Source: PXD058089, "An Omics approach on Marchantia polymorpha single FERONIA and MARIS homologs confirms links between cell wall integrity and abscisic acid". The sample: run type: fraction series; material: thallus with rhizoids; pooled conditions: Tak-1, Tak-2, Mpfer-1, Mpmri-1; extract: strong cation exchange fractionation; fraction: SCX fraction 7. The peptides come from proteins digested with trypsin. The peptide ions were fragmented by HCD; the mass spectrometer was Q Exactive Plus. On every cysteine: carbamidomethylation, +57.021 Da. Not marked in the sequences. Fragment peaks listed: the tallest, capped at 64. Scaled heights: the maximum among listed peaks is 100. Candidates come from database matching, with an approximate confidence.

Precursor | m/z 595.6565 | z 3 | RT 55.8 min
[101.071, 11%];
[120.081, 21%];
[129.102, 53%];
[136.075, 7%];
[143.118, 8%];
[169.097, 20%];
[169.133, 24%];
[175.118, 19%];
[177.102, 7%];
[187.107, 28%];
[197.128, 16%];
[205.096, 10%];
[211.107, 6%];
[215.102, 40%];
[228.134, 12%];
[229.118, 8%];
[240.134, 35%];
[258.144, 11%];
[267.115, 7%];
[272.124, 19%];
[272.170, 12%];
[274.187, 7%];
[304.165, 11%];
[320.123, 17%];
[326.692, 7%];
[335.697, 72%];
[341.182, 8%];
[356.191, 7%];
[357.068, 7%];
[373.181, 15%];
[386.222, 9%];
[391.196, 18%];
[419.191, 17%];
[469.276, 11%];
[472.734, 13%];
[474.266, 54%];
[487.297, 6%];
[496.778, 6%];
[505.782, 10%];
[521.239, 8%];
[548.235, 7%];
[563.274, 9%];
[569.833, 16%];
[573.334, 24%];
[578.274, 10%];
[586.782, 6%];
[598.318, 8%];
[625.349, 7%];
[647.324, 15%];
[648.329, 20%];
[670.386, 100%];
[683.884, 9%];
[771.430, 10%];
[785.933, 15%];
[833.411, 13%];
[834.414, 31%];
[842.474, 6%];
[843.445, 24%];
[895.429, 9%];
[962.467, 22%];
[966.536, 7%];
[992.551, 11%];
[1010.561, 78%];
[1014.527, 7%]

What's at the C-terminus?
Arginine, i.e. R.

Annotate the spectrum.
- imm. F, 120.081
- internal PA, 169.097
- internal PV-CO, 169.133
- y1, 175.118
- internal GF-CO, 177.102
- a2, 187.107
- internal PV, 197.128
- internal GF, 205.096
- internal VE-H2O, 211.107
- b2, 215.102
- internal VE, 229.118
- internal PAA, 240.134
- internal EK, 258.144
- b3, 272.124
- y2, 272.170
- internal GFV, 304.165
- internal DGF, 320.123
- y6-H2O++, 326.692
- y6++, 335.697
- internal PAAT, 341.182
- y3-NH3, 356.191
- y7++, 386.222
- a4, 391.196
- b4, 419.191
- y4, 474.266
- y10-H2O++, 496.778
- y10++, 505.782
- y11++, 569.833
- y5, 573.334
- y12-H2O++, 625.349
- y6, 670.386
- y13++, 683.884
- y7, 771.430
- y15++, 785.933
- y8, 842.474
- y16++, 843.445
- y10-H2O, 992.551
- y10, 1010.561
- b10, 1014.527

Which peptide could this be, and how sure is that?
VDGFVEKPAATPVTTPR - 99%

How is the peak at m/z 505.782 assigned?
m/z 505.782 is identified as y10++, representing the last 10 residues (PAATPVTTPR), charge 2+.

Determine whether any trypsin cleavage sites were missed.
None present.

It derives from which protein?
SAP domain-containing protein (AXG93_4363s1020, A0A176W2N2), residues 635 to 651.

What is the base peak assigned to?
m/z 670.386 is assigned as y6, that is, the last 6 residues (PVTTPR), charge 1+.